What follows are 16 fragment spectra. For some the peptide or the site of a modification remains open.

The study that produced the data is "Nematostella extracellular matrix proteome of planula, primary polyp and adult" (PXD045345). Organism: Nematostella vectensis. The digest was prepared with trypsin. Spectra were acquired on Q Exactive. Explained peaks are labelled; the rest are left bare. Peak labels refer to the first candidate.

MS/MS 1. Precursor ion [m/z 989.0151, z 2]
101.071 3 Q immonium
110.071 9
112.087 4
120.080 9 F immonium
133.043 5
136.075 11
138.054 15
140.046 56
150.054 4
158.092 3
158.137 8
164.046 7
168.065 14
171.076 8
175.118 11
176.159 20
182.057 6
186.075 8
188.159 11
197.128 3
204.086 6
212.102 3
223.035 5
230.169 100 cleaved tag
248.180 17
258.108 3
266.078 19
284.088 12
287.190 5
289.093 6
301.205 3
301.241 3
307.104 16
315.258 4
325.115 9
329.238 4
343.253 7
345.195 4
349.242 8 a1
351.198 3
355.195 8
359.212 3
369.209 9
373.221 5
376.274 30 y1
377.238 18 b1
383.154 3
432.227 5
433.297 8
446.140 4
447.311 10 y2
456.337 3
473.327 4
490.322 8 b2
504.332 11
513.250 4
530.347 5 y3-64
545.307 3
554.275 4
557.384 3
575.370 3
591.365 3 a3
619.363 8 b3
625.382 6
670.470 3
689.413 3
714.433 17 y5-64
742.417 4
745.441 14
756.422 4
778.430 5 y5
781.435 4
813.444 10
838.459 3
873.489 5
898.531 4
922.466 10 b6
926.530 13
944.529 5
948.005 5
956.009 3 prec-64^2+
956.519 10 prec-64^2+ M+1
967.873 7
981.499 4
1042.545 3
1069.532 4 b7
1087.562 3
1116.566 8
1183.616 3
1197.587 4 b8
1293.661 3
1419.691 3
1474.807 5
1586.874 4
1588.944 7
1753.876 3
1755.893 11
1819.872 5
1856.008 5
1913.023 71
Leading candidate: [+229.1629]-FLESTDFQPSM[+15.9949]AK[+229.1629] at M+2
Confidence: likely, 65%
Other possibilities: [+229.1629]-FLESTDFQP[+15.9949]SMAK[+229.1629] at M+2 - unlikely, 15%
The site of the modification is ambiguous.

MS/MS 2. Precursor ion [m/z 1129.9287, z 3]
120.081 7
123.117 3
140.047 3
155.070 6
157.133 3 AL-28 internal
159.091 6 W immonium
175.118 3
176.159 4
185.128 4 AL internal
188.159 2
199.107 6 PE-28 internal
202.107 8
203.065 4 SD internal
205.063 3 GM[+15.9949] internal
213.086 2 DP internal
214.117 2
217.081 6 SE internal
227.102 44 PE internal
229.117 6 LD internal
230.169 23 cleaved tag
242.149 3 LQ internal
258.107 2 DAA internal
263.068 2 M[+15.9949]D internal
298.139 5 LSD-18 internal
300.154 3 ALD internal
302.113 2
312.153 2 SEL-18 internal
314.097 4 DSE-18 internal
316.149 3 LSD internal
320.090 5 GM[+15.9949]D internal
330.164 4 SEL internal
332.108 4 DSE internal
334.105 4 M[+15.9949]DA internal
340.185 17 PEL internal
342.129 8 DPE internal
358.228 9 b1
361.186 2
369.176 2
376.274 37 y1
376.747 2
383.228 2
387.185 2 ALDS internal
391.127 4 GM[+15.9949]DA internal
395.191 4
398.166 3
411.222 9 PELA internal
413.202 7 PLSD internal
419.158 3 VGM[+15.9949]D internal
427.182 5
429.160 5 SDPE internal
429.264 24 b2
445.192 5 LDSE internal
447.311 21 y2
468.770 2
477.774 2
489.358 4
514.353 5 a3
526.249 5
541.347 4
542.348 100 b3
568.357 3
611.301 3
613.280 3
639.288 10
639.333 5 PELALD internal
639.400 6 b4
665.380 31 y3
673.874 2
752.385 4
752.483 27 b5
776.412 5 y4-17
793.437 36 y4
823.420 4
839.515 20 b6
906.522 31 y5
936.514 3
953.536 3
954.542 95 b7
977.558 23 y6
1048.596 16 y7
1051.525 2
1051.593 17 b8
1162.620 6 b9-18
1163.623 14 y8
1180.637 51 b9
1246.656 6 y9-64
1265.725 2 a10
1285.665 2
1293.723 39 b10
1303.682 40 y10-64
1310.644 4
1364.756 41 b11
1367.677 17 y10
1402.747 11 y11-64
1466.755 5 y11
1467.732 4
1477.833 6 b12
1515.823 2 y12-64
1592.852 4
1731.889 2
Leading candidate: [+229.1629]-QALPLSDPELALDSELVGM[+15.9949]DAALQW[+31.9898]AK[+229.1629]
Confidence: probable, 90%
Explained intensity: 88%; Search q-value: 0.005

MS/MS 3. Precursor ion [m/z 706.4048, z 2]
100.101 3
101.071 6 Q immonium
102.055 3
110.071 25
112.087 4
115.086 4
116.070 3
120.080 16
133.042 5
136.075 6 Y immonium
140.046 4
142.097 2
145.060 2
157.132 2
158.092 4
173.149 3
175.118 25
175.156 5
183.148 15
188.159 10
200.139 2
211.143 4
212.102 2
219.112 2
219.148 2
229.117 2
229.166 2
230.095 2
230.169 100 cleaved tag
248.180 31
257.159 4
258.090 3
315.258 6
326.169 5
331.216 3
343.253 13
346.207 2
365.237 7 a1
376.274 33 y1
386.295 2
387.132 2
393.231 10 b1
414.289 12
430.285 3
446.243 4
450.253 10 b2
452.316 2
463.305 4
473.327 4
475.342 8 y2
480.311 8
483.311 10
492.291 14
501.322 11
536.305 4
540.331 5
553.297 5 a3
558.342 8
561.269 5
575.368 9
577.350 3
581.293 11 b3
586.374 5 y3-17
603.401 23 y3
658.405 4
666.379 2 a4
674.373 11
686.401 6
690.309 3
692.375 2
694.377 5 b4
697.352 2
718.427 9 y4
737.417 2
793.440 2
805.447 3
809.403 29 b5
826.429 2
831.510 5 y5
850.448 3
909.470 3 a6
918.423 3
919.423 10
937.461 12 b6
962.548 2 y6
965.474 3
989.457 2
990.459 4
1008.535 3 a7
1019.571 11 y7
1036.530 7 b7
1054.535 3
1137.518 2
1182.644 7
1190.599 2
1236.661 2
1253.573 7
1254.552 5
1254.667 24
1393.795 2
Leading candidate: [+229.1629]-YGMLDQVK[+229.1629]
Confidence: confident, 99%
Explained intensity: 41%; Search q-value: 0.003

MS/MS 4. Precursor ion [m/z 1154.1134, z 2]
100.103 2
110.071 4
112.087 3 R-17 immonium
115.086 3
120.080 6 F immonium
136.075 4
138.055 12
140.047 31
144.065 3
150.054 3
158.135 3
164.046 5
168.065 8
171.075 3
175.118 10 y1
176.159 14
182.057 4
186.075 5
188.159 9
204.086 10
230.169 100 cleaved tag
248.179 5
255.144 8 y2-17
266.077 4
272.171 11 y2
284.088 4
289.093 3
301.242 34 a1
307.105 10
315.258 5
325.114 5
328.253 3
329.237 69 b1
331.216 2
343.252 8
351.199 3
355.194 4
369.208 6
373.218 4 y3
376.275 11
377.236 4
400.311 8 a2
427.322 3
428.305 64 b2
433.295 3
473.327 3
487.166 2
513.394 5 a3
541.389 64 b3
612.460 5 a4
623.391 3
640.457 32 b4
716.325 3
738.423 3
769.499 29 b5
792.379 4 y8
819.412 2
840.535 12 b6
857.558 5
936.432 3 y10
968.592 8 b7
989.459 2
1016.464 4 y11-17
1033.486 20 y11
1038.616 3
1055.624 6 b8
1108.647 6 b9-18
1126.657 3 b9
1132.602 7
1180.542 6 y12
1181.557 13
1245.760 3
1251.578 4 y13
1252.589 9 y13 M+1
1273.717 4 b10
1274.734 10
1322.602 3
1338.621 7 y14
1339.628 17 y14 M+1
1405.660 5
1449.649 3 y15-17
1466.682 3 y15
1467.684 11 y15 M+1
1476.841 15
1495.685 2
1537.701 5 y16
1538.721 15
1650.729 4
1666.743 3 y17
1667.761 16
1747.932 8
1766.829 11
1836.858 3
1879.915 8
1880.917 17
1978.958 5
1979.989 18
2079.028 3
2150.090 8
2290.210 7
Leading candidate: [+229.1629]-VVLVEAQSAFPGSGSSSTTPR at M+1
Confidence: confident, 99%
Explained intensity: 59%; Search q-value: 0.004

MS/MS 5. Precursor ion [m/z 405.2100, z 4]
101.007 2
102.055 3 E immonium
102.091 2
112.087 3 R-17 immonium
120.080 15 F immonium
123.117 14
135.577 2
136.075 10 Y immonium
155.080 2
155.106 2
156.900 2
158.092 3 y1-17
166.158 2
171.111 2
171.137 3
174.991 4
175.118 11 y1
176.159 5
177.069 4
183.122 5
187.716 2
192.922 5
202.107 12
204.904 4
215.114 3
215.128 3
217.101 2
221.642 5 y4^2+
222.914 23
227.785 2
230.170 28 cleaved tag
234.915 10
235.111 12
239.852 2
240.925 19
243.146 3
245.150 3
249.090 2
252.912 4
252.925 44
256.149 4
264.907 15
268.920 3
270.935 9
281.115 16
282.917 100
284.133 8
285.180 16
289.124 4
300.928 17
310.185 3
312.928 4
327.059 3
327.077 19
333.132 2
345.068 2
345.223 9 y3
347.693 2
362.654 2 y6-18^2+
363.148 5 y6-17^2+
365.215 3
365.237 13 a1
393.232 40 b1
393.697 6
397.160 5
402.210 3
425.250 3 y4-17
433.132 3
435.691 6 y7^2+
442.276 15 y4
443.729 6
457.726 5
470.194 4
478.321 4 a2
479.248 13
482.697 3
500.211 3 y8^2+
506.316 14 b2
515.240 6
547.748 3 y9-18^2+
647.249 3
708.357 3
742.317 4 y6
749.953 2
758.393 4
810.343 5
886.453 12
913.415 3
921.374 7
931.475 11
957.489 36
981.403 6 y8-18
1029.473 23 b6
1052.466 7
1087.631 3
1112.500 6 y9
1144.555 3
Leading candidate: [+229.1629]-YLLEQDFPGIR and a calcium ion in place of two protons (+37.947 Da), position not fixed by the fragments
Confidence: probable, 90%

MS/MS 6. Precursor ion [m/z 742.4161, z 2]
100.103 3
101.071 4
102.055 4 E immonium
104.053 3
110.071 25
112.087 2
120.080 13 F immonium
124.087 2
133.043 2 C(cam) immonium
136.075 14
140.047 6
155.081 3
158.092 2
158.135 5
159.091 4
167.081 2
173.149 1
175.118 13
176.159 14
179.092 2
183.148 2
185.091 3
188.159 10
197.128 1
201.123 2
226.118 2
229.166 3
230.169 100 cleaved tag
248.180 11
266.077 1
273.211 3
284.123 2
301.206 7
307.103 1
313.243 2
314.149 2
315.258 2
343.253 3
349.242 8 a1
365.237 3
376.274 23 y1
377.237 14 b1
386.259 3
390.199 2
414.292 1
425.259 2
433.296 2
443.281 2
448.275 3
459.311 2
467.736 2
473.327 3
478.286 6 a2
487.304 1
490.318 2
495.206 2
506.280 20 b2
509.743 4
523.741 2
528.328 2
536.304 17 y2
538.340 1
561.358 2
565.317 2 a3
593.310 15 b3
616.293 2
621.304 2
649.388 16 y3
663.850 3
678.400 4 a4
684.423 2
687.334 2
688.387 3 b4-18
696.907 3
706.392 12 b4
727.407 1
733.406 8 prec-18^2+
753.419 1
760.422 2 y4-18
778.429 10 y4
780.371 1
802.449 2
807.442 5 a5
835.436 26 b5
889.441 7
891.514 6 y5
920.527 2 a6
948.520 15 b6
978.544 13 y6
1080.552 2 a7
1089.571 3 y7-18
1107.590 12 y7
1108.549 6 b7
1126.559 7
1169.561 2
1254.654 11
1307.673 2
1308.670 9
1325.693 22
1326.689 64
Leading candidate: [+229.1629]-FESLELC[+57.0215]K[+229.1629]
Confidence: confident, 99%
Explained intensity: 52%; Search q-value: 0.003

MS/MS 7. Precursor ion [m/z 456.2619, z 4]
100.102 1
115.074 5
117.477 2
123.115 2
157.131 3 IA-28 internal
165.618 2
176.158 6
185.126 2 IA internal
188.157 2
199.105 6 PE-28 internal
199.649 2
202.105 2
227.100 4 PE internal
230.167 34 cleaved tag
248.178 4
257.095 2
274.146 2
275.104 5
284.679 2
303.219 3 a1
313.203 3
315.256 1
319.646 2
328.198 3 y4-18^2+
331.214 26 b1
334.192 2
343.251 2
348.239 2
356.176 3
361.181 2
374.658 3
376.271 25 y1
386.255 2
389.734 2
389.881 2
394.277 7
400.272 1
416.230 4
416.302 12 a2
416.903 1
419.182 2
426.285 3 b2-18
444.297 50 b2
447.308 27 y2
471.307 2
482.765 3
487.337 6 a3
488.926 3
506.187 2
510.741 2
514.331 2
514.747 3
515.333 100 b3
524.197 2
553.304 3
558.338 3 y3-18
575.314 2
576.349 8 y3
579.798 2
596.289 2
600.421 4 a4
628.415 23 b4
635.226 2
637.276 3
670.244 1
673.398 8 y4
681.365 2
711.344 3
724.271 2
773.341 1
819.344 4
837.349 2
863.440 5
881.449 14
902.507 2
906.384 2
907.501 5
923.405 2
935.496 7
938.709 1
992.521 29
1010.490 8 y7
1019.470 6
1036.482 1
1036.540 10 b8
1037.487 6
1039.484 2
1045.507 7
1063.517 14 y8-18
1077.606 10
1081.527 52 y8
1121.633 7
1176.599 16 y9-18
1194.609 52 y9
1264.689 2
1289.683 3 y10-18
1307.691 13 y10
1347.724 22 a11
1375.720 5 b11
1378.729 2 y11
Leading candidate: [+229.1629]-TIAIIAEGIPEAK[+229.1629] + a calcium ion in place of two protons (+37.947 Da) (site open)
Confidence: probable, 90%

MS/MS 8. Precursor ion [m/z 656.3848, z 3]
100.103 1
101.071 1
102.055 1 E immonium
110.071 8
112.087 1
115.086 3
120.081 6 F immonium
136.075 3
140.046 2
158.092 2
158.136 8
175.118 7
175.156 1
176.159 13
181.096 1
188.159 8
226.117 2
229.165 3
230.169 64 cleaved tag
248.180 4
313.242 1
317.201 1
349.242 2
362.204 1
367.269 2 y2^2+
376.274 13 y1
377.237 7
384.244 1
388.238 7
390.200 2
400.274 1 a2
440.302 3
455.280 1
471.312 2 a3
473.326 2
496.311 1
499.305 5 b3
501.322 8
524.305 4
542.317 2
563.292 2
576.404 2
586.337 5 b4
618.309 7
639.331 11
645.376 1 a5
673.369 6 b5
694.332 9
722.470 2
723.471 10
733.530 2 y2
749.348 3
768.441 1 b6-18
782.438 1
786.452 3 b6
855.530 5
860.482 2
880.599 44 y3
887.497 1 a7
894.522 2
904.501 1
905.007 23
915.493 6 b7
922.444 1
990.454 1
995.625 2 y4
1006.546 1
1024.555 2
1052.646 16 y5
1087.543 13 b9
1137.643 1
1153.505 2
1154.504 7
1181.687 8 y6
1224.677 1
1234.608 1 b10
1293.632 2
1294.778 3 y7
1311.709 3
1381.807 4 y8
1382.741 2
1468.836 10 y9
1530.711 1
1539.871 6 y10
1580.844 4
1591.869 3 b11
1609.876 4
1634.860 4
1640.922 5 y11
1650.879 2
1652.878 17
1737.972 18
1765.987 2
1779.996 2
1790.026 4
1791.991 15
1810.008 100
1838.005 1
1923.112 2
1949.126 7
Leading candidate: [+229.1629]-PTASSLEGDFK[+229.1629]K[+229.1629]
Confidence: confident, 99%
Explained intensity: 37%; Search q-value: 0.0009

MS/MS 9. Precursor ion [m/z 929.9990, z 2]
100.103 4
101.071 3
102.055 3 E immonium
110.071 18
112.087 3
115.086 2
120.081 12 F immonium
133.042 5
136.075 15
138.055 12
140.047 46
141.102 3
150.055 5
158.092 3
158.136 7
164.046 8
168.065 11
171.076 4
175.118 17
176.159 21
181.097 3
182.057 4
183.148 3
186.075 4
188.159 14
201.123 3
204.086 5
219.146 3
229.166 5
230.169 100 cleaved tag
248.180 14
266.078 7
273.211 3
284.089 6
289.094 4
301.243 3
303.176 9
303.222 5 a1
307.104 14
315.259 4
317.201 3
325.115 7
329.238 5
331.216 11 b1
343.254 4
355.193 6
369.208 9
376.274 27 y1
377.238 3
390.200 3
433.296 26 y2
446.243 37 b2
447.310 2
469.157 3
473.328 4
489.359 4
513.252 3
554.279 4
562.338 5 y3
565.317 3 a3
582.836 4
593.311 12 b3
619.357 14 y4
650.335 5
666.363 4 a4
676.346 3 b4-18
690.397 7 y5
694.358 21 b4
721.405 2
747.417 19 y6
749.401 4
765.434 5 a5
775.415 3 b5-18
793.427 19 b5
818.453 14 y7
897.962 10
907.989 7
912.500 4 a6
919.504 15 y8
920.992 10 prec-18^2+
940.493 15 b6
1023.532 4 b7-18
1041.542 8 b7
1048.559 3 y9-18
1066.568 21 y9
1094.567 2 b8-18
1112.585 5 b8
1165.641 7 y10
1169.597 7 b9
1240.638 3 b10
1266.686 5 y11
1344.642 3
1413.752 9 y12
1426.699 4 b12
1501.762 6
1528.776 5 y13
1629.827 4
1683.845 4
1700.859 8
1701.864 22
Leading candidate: [+229.1629]-TDFTVFTAGAGEGK[+229.1629]
Confidence: confident, 99%
Explained intensity: 52%; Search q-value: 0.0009

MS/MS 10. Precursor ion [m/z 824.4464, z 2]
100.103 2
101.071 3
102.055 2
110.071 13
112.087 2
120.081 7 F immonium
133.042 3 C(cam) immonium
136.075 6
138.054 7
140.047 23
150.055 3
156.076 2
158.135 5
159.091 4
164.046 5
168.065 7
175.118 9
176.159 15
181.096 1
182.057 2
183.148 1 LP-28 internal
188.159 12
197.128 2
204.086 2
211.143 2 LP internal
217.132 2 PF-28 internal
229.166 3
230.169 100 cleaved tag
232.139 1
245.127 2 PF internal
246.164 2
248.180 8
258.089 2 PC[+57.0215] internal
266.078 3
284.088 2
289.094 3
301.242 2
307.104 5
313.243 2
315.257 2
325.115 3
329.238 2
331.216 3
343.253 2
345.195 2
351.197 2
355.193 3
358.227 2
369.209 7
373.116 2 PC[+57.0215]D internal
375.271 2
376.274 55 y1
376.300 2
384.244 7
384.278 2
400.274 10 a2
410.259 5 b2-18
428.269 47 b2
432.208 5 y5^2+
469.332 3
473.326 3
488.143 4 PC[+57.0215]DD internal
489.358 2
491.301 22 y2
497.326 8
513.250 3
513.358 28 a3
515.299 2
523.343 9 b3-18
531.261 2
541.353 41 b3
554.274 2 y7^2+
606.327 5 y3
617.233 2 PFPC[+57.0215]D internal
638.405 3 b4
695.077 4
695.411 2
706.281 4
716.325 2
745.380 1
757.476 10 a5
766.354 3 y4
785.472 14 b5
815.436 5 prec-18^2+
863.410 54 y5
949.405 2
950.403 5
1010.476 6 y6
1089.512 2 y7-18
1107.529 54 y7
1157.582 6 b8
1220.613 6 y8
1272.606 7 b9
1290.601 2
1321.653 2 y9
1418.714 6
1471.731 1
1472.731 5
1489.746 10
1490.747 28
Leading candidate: [+229.1629]-PTLPFPC[+57.0215]DDK[+229.1629]
Confidence: confident, 99%
Explained intensity: 64%; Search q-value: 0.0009

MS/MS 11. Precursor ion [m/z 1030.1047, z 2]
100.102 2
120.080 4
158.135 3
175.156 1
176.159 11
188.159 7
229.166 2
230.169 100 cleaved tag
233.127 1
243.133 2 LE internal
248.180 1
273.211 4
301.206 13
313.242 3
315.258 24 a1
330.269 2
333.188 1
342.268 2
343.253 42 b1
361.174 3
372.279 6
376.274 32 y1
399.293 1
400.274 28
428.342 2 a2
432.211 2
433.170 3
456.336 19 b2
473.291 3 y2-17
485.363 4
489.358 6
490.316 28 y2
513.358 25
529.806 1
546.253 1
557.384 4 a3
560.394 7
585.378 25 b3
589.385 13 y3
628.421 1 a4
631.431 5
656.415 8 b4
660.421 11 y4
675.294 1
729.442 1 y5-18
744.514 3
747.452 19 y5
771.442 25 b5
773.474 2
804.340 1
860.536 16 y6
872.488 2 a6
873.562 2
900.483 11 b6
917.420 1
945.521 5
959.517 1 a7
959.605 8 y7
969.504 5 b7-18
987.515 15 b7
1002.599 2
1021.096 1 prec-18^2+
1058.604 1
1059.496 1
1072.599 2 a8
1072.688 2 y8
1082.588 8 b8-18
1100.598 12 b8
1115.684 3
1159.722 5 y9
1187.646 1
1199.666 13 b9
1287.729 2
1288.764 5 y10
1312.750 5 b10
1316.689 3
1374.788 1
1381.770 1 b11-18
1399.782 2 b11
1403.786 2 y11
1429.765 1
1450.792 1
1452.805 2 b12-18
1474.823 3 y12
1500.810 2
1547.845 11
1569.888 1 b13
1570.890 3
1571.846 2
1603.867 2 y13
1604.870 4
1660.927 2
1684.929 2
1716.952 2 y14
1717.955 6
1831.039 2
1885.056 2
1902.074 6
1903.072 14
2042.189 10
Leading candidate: [+229.1629]-ILEADESLVLSAVNK[+229.1629]
Confidence: confident, 99%
Explained intensity: 66%; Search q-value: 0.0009

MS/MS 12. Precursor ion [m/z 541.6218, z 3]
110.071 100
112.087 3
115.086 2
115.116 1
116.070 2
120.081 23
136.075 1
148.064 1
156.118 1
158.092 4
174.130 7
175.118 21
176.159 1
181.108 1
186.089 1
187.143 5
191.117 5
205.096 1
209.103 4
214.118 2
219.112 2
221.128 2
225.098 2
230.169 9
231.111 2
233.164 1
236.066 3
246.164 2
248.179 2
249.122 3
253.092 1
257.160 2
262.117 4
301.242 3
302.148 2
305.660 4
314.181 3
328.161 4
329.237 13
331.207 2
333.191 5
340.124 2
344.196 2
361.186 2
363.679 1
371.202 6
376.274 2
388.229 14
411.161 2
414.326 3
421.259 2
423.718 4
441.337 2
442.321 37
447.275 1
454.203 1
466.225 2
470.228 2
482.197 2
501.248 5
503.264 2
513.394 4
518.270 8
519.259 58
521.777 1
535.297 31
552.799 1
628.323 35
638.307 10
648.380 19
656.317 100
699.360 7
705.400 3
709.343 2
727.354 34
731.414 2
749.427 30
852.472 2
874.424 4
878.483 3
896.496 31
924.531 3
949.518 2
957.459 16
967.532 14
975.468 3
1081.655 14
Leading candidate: no reliable match

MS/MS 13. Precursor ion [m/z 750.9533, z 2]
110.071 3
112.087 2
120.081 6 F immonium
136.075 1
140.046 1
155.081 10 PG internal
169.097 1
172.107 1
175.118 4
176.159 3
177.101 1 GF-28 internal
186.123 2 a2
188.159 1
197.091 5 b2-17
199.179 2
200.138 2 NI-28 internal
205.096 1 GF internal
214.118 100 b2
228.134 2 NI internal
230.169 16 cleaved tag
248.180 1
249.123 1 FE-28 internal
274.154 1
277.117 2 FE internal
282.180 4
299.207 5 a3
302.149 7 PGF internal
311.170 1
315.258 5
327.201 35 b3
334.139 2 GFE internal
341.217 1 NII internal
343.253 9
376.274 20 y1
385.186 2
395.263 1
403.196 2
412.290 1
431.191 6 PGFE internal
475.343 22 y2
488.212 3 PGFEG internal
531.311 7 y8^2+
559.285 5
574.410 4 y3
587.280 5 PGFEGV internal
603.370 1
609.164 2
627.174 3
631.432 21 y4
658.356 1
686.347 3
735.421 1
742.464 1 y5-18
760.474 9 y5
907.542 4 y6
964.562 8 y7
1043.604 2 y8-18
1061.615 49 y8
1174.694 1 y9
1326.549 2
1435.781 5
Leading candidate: VNIIPGFEGVVK[+229.1629]
Confidence: confident, 99%
Explained intensity: 84%; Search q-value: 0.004

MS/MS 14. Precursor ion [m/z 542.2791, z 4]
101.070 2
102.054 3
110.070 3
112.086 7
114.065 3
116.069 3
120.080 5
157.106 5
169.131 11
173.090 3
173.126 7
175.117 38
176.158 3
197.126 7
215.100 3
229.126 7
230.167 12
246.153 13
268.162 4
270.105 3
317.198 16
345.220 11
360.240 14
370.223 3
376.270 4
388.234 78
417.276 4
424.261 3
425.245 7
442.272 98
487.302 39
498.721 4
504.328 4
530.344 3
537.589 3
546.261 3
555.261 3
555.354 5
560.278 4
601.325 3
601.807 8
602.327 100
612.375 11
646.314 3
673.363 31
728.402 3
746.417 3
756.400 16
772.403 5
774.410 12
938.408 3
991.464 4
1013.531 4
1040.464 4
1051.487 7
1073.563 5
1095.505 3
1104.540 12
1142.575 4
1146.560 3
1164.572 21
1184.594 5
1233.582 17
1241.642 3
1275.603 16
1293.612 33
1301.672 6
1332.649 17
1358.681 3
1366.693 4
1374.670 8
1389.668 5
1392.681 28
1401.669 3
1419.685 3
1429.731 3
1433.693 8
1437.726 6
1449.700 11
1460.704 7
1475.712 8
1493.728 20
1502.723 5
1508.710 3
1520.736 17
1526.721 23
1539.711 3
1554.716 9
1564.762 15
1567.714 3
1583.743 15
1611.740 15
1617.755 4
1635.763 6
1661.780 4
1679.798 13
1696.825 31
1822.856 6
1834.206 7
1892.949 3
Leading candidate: unassigned

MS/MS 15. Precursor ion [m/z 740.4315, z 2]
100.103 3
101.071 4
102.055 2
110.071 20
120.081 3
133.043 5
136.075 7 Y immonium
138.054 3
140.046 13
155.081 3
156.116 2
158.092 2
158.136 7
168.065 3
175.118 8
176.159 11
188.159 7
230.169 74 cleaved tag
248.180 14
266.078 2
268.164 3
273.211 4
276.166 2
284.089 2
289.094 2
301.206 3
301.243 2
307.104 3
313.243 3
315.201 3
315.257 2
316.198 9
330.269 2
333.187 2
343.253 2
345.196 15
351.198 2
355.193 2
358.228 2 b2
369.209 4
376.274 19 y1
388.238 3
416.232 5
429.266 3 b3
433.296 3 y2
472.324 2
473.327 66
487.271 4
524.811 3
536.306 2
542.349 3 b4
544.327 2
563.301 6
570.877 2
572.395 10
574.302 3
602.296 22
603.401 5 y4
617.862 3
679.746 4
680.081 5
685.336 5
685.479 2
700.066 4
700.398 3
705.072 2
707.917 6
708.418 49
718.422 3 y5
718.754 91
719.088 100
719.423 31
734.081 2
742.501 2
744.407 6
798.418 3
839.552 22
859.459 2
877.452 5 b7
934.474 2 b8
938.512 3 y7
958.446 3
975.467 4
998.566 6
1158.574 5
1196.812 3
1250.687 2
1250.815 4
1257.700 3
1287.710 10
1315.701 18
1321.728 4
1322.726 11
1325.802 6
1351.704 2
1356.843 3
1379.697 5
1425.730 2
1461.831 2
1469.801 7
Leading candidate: [+229.1629]-GAALGYDGLGK[+229.1629]
Confidence: probable, 85%
Explained intensity: 15%; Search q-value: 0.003

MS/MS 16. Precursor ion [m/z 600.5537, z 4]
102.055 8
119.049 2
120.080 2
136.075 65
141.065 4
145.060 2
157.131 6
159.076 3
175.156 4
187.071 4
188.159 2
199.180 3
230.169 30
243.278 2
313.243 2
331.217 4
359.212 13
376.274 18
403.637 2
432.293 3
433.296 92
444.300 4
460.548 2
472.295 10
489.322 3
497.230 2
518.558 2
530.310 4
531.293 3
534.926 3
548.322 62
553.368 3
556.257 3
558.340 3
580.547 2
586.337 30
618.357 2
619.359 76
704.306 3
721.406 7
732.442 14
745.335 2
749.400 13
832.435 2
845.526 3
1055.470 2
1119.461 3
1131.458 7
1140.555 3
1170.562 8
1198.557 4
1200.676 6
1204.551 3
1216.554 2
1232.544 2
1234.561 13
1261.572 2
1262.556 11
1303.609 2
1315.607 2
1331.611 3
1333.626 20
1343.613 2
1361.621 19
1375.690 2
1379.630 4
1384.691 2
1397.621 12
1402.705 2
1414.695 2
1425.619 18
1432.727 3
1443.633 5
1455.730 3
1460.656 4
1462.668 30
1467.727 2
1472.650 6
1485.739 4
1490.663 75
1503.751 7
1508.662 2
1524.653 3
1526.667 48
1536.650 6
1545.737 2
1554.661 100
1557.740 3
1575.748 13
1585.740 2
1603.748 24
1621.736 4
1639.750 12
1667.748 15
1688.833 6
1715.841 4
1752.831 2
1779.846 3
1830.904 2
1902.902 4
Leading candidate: unknown